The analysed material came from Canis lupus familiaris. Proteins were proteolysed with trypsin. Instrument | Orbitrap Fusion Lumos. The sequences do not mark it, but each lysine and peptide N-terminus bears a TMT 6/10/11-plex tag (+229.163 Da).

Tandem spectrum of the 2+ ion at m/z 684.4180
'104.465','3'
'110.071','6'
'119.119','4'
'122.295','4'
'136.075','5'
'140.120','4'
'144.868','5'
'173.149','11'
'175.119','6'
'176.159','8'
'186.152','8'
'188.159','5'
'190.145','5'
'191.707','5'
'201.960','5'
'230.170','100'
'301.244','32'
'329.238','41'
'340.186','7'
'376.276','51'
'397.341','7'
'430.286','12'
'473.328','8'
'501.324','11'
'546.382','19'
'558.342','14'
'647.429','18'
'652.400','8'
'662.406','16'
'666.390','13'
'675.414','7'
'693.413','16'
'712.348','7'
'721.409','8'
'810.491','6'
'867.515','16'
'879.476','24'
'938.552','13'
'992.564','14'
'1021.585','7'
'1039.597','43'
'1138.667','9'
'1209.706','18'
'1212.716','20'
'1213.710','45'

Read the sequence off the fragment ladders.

The precursor sits at m/z 684.4180 with charge 2+, so the neutral mass is 1366.821 Da.

y ions: C-terminus first, starting mass water plus a proton (19.018):
y1 376.276: +357.258 = K(+229.16)
y3 546.382: +170.106 = a gap consistent with A + V, or G + L/I
y4 647.429: +101.047 = T
y5 810.491: +163.062 = Y
y6 867.515: +57.024 = G
y7 938.552: +71.037 = A
y8 1039.597: +101.045 = T
Delta mass, final y ion to intact peptide (MH+): 328.23 = V with the terminal +229.16

b series, read from the N-terminus, starting from a proton (1.007):
b1 329.238: +328.231 = V with the terminal +229.16
b2 430.286: +101.048 = T
b3 501.324: +71.038 = A
b4 558.342: +57.018 = G
b5 721.409: +163.067 = Y
b7 879.476: +158.067 = a gap consistent with A + S, or G + T
b8 992.564: +113.088 = L/I
Whole peptide (MH+, less water) minus the last b ion: 357.25 = K(+229.16)

Given the precursor mass, the b ion at 879.476 and the y ion at 546.382 break bonds that are 57.02 apart: G

The peptide that matches is VTAGYTGIK, with a calculated mass of 1366.823 Da. The steps do not tell L from I, so the letters chosen there are not shown by the ladders.

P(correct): 0.99
Assignments: y1 376.276, y3 546.382, y4 647.429, y5 810.491, y6 867.515, y7 938.552, y8 1039.597, b1 329.238, b2 430.286, b3 501.324, b4 558.342, b5 721.409, b7 879.476, b8 992.564, y8-18 1021.585, a1 301.244, a3 473.328, a5 693.413, precursor-18^2+ 675.414, imm(Y) 136.075, intact tag 230.170